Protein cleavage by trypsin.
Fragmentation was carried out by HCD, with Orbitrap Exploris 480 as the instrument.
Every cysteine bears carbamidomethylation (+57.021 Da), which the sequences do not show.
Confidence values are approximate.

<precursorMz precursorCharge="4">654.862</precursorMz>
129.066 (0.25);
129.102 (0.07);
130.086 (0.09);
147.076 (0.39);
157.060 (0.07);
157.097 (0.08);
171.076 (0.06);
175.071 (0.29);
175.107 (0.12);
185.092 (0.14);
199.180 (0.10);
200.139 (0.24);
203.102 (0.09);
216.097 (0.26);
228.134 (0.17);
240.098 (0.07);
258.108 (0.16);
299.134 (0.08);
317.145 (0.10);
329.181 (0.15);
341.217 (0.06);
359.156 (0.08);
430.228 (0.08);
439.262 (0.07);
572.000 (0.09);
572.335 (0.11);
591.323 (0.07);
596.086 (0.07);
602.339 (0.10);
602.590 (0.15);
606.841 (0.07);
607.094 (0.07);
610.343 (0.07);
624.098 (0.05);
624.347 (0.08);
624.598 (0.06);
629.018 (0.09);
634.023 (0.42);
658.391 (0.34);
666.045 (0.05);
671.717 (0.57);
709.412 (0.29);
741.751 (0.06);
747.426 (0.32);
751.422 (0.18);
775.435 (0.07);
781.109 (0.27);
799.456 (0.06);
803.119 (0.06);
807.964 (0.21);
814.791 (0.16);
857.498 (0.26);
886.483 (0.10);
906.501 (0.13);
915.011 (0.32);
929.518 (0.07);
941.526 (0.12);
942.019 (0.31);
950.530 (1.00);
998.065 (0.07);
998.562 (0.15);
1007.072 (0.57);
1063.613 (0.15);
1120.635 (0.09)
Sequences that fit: {"SSTTNLIADVLADTINRRRVAMAK": 0.90}
Modifications: none; Bonds covered: 11 of 23; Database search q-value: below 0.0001; Neutral mass: 2615.419 Da; Stretches of unproven order: A12-D13, T14-K24
What each peak is:
ion	m/z
y1-H2O	129.102
y1-NH3	130.086
a2	147.076
b2-H2O	157.060
b2	175.071
internal TT-CO	175.107
internal TT-H2O	185.092
y2-H2O	200.139
internal TT	203.102
internal TN	216.097
internal NL	228.134
b3-H2O	258.108
internal TTN-H2O	299.134
internal TTN	317.145
internal TNL	329.181
internal NLI	341.217
b4-H2O	359.156
internal TTNL	430.228
y11+++	439.262
y15+++	572.000
y15+++ M+1	572.335
y16+++	610.343
y17+++	634.023
y11++	658.391
y18+++	671.717
y19+++	709.412
y20+++	747.426
y13++	751.422
y21+++	781.109
y14-NH3++	799.456
y14++	807.964
y22+++	814.791
y15++	857.498
y16-NH3++	906.501
y16++	915.011
y17-H2O++	941.526
y17-NH3++	942.019
y17++	950.530
y18-H2O++	998.065
y18-NH3++	998.562
y18++	1007.072
y19++	1063.613
y20++	1120.635